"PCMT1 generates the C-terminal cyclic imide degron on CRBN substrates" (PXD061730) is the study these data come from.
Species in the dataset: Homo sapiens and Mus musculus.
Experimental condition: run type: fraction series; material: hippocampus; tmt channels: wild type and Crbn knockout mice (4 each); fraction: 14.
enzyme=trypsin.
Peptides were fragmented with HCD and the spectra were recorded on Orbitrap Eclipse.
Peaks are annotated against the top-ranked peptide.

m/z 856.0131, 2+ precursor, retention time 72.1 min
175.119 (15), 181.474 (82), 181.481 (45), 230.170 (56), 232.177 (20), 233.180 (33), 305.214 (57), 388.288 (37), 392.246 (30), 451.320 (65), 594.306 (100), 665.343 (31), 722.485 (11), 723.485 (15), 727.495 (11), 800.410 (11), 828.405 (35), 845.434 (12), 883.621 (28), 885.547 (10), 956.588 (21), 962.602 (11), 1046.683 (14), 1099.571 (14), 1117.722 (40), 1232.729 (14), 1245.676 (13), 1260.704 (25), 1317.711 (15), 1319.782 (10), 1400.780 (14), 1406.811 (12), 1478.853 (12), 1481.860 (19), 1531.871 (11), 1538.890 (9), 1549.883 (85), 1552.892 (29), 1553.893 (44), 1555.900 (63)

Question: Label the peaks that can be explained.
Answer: 305.214 is intact tag, 392.246 is b1, 451.320 is y1, 594.306 is b3, 665.343 is b4, 800.410 is a5, 828.405 is b5, 883.621 is y2, 1046.683 is y3, 1117.722 is y4, 1260.704 is b6, 1319.782 is y6

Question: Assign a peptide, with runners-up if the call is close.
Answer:
  [TMTpro]-SSDAYK[TMTpro]K[TMTpro] [near certain]

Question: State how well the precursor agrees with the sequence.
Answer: The calculated value is m/z 856.0140, and the resulting error is -1.0 ppm.

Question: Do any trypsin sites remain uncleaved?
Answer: Missed cleavages: 1; C-terminal to K6.